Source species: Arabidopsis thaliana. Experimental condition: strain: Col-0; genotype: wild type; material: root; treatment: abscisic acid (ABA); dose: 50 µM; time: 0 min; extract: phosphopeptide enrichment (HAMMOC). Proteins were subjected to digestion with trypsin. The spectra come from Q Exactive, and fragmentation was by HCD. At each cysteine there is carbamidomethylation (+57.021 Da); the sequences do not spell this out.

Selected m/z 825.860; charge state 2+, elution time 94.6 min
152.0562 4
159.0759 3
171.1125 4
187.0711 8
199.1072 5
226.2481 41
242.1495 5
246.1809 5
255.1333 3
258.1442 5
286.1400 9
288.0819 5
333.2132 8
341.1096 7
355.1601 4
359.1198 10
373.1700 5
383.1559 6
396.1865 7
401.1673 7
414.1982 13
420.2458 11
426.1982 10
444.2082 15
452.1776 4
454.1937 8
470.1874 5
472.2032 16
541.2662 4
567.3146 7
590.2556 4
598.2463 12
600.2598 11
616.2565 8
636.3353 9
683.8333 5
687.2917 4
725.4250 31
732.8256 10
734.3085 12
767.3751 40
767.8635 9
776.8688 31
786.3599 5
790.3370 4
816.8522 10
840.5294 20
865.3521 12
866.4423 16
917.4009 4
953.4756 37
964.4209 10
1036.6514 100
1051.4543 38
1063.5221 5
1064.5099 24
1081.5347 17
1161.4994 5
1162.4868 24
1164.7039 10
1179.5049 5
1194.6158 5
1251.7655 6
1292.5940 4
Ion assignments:
159.0759: a2
171.1125: internal GI
187.0711: b2
242.1495: internal IQ
246.1809: y2
286.1400: internal DGI
288.0819: internal DDG
333.2132: y3
341.1096: b4-H2O
359.1198: b4
414.1982: internal DGIQ
420.2458: y4
444.2082: a5
454.1937: b5-H2O
472.2032: b5
541.2662: y10-H3PO4 2+
567.3146: y5
590.2556: y10 2+
600.2598: b6
636.3353: y6-H3PO4
683.8333: y13-H3PO4 2+
687.2917: b7
732.8256: y13 2+
734.3085: y6
767.3751: y7-H3PO4
776.8688: parent-H3PO4 2+
786.3599: b8
790.3370: y14 2+
816.8522: parent-H2O 2+
865.3521: y7
866.4423: y8-H3PO4
917.4009: b9
953.4756: y9-H3PO4
964.4209: y8
1051.4543: y9
1081.5347: y10-H3PO4
1161.4994: y10-H2O
1162.4868: y10-NH3
1179.5049: y10
1194.6158: y11-H3PO4
1292.5940: y11
Matches: {"ADDGIQSVMS(ph)FSSVK": 0.98}
Elemental formula: C66H108N17O28PS; Explained intensity: 58%; Cleavages seen: 12 of 14; Order taken from the database: D3-G4, V14-K15
Likely co-fragmented peptide: DSPTSQPVPIVALATR, charge 2, m/z 826.45; its peaks: b4 401.1673, b6 616.2565, y8 840.5294, y10 1036.6514, y11 1164.7039